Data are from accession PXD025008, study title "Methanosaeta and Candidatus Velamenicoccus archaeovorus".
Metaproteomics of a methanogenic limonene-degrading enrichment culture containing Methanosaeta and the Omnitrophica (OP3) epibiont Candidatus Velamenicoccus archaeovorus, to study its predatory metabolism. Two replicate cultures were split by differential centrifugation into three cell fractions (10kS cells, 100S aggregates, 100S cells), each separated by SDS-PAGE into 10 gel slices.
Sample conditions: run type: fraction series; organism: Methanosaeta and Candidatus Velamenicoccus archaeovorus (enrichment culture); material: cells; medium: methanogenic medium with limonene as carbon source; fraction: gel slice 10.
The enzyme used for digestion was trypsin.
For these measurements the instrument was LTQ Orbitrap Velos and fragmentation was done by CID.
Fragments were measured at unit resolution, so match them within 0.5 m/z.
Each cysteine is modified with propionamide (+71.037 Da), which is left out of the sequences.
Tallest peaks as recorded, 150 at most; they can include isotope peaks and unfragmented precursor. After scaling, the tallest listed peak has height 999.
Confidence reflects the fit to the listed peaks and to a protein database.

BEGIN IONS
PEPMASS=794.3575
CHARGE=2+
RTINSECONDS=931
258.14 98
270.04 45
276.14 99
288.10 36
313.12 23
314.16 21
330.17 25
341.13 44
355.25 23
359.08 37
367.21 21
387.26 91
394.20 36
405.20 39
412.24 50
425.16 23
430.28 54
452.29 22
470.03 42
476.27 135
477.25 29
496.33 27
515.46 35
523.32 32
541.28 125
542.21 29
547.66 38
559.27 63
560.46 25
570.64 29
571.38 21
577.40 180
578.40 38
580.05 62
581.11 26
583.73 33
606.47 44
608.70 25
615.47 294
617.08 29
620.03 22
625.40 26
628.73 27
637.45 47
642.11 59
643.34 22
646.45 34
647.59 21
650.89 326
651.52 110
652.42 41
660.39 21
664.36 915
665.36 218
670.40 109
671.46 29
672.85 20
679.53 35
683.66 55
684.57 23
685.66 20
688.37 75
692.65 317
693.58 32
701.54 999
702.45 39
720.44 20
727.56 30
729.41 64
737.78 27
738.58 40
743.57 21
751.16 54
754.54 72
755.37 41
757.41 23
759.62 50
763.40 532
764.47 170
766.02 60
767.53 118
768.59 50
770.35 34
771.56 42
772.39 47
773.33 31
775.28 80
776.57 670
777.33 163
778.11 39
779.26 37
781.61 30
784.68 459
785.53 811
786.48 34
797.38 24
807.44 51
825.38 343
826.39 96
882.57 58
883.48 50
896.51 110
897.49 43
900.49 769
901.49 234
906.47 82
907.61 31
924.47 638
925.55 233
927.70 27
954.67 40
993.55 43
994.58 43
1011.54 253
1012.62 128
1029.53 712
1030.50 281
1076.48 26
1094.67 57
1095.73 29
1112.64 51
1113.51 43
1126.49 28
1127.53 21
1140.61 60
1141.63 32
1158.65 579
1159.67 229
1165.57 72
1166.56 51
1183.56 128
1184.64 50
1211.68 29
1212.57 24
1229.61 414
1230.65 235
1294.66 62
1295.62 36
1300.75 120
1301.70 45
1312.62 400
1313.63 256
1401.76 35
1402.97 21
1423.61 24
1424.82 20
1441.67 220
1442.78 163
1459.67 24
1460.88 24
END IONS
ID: GETAAEEHVSTAEEK 99%
Chemical formula: C64H102N18O29
Monoisotopic mass: 1586.7060 Da
Mass error: -3.5 ppm
Intensity explained: 72%
Order not fixed by the main ion series: G1-E2
Fragment assignments:
* 701.54 = y13++
* 664.36 = y6
* 785.53 = prec-H2O++
* 900.49 = y8
* 1029.53 = y9
* 924.47 = b9
* 1158.65 = y10
* 763.40 = y7
* 1229.61 = y11
* 1312.62 = b13
* 825.38 = b8
* 650.89 = y12++
* 615.47 = y11++
* 1030.50 = y9 isotope
* 1313.63 = b13 isotope
* 1011.54 = b10 or y9-H2O
* 1230.65 = y11 isotope
* 901.49 = y8 isotope
* 925.55 = b9 isotope
* 1159.67 = y10 isotope
* 1441.67 = b14
* 665.36 = y6 isotope
* 577.40 = y5
* 764.47 = y7 isotope
* 1442.78 = b14 isotope
* 476.27 = y4
* 1183.56 = b12
* 541.28 = b6-H2O
* 1300.75 = y12
* 670.40 = b7-H2O
* 276.14 = y2
* 258.14 = y2-H2O
* 826.39 = b8 isotope
* 387.26 = y3-H2O
* 906.47 = b9-H2O
* 688.37 = b7
* 1165.57 = b12-H2O
* 1294.66 = b13-H2O
* 1140.61 = y10-H2O
* 882.57 = y8-H2O
* 430.28 = b5
* 1166.56 = b12-H2O isotope
* 807.44 = b8-H2O
* 412.24 = b5-H2O
* 1184.64 = b12 isotope
* 1301.70 = y12 isotope
* 341.13 = b4-H2O
* 993.55 = b10-H2O
* 405.20 = y3
* 578.40 = y5 isotope
* 1295.62 = b13-H2O isotope
* 288.10 = b3
* 1401.76 = y13
* 907.61 = b9-H2O isotope
* 1211.68 = y11-H2O
* 671.46 = b7-H2O isotope
* 477.25 = y4 isotope
* 542.21 = b6-H2O isotope
* 1423.61 = b14-H2O